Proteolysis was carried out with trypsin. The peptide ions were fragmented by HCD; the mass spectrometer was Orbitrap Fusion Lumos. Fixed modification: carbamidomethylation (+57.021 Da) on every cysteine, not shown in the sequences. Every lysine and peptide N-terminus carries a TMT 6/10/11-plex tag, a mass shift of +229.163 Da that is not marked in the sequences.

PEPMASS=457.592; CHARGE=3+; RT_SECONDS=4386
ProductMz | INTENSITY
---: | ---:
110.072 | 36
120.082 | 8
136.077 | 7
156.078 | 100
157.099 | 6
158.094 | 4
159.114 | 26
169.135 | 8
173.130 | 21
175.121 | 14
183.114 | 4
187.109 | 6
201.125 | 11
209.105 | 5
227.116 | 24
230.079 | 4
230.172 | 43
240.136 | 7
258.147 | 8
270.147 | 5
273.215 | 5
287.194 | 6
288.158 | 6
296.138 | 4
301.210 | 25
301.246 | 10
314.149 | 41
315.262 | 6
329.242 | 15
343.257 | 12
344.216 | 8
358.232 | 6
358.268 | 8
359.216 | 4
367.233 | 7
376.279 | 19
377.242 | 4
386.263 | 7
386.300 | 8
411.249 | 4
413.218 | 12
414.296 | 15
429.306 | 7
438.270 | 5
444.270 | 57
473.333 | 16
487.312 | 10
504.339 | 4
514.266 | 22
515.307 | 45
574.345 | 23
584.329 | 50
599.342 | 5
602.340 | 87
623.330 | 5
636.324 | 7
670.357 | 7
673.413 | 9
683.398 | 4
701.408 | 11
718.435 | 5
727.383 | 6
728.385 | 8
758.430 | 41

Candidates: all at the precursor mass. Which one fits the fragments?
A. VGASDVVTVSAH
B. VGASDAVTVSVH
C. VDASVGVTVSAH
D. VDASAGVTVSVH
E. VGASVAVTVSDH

The answer is C, VDASVGVTVSAH. Matched b and y ion counts: 8 for A, 3 for B, 12 for C, 5 for D and 3 for E.

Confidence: 99%
Peak assignments:
| m/z | ion |
|---|---|
| 110.07 | imm. H |
| 156.08 | y1 |
| 157.10 | int VG |
| 159.11 | int SV-CO |
| 173.13 | int VT-CO |
| 183.11 | int VT-H2O |
| 187.11 | int SV |
| 201.13 | int VT |
| 209.11 | y2-H2O |
| 227.12 | y2 |
| 230.17 | intact tag |
| 240.14 | int ASV-H2O |
| 258.15 | int ASV |
| 270.15 | int TVS-H2O |
| 288.16 | int TVS |
| 296.14 | y3-H2O |
| 301.25 | a1 |
| 314.15 | y3 |
| 329.24 | b1 |
| 413.22 | y4 |
| 444.27 | b2 |
| 487.31 | a3 |
| 514.27 | y5 |
| 515.31 | b3 |
| 574.35 | a4 |
| 584.33 | b4-H2O |
| 602.34 | b4 |
| 670.36 | y7 |
| 673.41 | a5 |
| 683.40 | b5-H2O |
| 701.41 | b5 |
| 758.43 | b6 |